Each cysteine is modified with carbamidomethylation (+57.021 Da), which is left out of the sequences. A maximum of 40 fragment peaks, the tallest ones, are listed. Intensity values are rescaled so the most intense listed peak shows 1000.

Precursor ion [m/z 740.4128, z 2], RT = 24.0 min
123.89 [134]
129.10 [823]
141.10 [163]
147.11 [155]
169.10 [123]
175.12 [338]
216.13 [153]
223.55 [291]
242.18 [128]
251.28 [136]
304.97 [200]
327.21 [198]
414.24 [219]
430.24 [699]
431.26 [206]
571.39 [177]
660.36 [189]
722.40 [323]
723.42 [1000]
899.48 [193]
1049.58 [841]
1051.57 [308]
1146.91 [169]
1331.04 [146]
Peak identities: y1 = 175.12; b2 = 216.13; y3-H2O = 327.21; b4-NH3 = 414.24; b4 = 431.26; y5 = 571.39; y9 = 1049.58
Proposed sequence: KSSKPHEDIIGIR 0.90
Calculated mass: 1478.8205 Da | Precursor mass error: -6.4 ppm | Explained intensity: 29% | Bond coverage: 4 of 12 | Protein: Phosphatidylinositide phosphatase SAC2 (Inpp5f, Q8CDA1) | Protein positions: 751-763 | Residues the ladder does not order: K1-S2, S3-K4, P5-D8, I9-I12

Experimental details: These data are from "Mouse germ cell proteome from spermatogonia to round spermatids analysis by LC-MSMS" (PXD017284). Organism of origin: Mus musculus. Conditions of this sample: material: male germ cells; fraction: fraction 3. Digestion was done with trypsin. Instrument: Q Exactive HF, HCD.